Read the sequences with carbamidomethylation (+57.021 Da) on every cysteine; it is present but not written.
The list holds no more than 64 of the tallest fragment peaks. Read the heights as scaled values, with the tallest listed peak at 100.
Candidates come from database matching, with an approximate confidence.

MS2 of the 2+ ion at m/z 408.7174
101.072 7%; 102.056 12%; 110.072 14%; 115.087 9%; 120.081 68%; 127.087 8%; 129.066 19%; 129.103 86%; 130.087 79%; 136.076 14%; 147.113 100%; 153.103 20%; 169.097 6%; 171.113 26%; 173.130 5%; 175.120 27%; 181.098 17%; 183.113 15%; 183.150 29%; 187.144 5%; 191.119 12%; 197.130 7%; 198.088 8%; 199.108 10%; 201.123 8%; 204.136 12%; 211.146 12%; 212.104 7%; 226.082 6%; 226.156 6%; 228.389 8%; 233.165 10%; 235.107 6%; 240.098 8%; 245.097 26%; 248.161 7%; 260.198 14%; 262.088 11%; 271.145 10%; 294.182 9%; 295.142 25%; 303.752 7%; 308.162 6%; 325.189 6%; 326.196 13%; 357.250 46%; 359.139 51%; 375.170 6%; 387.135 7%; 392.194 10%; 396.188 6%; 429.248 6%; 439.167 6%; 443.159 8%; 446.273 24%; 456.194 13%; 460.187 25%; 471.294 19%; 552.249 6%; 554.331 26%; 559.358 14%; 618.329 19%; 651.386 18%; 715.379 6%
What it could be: {"TPM[Oxidation]NPIK": "99%"}
Modified residues: oxidation on M3
Molecular formula: C35H61N9O11S
Monoisotopic mass: 815.4211 Da
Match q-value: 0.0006
Measured neutral mass: 815.420 Da
Order not fixed by the main ion series: none
Interpreted peaks:
101.072 7% "?"; 102.056 12% "?"; 110.072 14% "?"; 115.087 9% "?"; 120.081 68% "?"; 127.087 8% "?"; 129.066 19% "?"; 129.103 86% "y1-H2O"; 130.087 79% "y1-NH3"; 136.076 14% "?"; 147.113 100% "y1"; 153.103 20% "?"; 169.097 6% "?"; 171.113 26% "a2"; 173.130 5% "?"; 175.120 27% "?"; 181.098 17% "b2-H2O"; 183.113 15% "?"; 183.150 29% "?"; 187.144 5% "?"; 191.119 12% "?"; 197.130 7% "?"; 198.088 8% "?"; 199.108 10% "b2"; 201.123 8% "?"; 204.136 12% "?"; 211.146 12% "?"; 212.104 7% "?"; 226.082 6% "?"; 226.156 6% "?"; 228.389 8% "?"; 233.165 10% "?"; 235.107 6% "?"; 240.098 8% "?"; 245.097 26% "?"; 248.161 7% "?"; 260.198 14% "y2"; 262.088 11% "?"; 271.145 10% "?"; 294.182 9% "?"; 295.142 25% "?"; 303.752 7% "?"; 308.162 6% "?"; 325.189 6% "internal NPI"; 326.196 13% "?"; 357.250 46% "y3"; 359.139 51% "internal PM[Oxidation]N"; 375.170 6% "?"; 387.135 7% "?"; 392.194 10% "?"; 396.188 6% "b4-CH4SO"; 429.248 6% "?"; 439.167 6% "?"; 443.159 8% "b4-NH3"; 446.273 24% "?"; 456.194 13% "internal PM[Oxidation]NP"; 460.187 25% "b4"; 471.294 19% "y4"; 552.249 6% "?"; 554.331 26% "y5-CH4SO"; 559.358 14% "?"; 618.329 19% "y5"; 651.386 18% "y6-CH4SO"; 715.379 6% "y6"

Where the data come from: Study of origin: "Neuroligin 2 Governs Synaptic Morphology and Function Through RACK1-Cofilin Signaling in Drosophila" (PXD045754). Sample species: Drosophila melanogaster. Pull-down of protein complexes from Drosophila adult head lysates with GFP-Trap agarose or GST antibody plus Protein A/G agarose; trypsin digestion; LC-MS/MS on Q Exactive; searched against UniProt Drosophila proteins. Conditions of this sample: extract: affinity pull-down. The protease here was trypsin. Spectra were recorded on Q Exactive using HCD fragmentation.